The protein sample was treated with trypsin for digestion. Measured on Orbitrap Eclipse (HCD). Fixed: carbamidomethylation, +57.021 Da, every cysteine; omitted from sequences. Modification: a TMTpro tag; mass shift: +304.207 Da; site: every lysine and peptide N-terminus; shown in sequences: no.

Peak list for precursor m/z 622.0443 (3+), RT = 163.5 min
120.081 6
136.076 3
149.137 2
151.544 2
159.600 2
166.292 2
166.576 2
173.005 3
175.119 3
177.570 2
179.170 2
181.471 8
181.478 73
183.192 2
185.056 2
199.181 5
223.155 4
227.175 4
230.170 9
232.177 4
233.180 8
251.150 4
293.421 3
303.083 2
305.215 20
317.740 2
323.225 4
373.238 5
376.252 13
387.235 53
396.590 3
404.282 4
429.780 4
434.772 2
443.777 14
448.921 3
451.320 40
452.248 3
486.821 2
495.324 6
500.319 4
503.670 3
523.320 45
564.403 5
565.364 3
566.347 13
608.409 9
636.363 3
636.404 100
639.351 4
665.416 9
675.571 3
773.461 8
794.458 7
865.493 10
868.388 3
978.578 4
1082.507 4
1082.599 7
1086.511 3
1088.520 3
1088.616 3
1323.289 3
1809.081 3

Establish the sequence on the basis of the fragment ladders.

Precursor: m/z 622.0443; charge: 3+; neutral mass: 1863.111 Da.

y ladder, read from the C-terminal end, beginning with water plus a proton (19.018):
y1 451.320: +432.302 = K(+304.21)
y2 566.347: +115.027 = D
y3 665.416: +99.069 = V
y4 794.458: +129.042 = E
y5 865.493: +71.035 = A
y6 978.578: +113.085 = L/I
Taking the last y ion from MH+ leaves 885.54 = a gap of unknown composition

b-ion ladder, read starting at the N-terminus, from a single proton (1.007):
b1 376.252: +375.245 = A with the terminal +304.21
b2 523.320: +147.068 = F
b3 636.404: +113.084 = L/I
b4 773.461: +137.057 = H

The complement of y 978.578 lies 113.09 from b 773.461: L/I

So the match is AFLHLLAEVDK, and its mass works out to 1863.112 Da. Caveat: nothing in these steps tells L from I.

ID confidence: 0.99
Matched peaks: 451.320 (y1); 566.347 (y2); 665.416 (y3); 794.458 (y4); 865.493 (y5); 978.578 (y6); 376.252 (b1); 523.320 (b2); 636.404 (b3); 773.461 (b4); 387.235 (b4^2); 443.777 (b5^2); 500.319 (b6^2); 434.772 (b5-H2O^2); 495.324 (a2); 608.409 (a3); 199.181 (internal LL-CO); 223.155 (internal LH-CO); 227.175 (internal LL); 251.150 (internal LH); 120.081 (imm. F); 305.215 (cleaved tag)